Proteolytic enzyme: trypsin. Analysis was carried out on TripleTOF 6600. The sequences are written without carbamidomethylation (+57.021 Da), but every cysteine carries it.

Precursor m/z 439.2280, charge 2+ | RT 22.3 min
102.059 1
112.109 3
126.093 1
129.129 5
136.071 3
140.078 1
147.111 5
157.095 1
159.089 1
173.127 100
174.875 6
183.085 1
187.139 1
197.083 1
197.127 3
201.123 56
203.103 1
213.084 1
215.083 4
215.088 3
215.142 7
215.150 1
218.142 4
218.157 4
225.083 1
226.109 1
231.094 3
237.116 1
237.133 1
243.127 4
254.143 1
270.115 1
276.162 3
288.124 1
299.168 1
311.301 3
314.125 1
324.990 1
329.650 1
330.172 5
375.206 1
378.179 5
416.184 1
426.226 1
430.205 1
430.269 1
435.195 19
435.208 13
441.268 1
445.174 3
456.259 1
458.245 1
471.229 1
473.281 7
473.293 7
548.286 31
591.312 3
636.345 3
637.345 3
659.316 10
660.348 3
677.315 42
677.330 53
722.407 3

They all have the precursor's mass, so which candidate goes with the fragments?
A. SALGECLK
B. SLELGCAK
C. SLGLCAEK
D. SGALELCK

B, that is, SLELGCAK. The counts of b and y ions that match are 1 for A, 8 for B, 4 for C and 1 for D.

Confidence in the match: confident
Assignments: 173.127 -> a2; 201.123 -> b2; 677.330 -> y6; 548.286 -> y5; 435.208 -> y4; 659.316 -> y6-H2O; 147.111 -> y1; 330.172 -> b3; 378.179 -> y3; 218.157 -> y2; 430.205 -> prec-H2O²⁺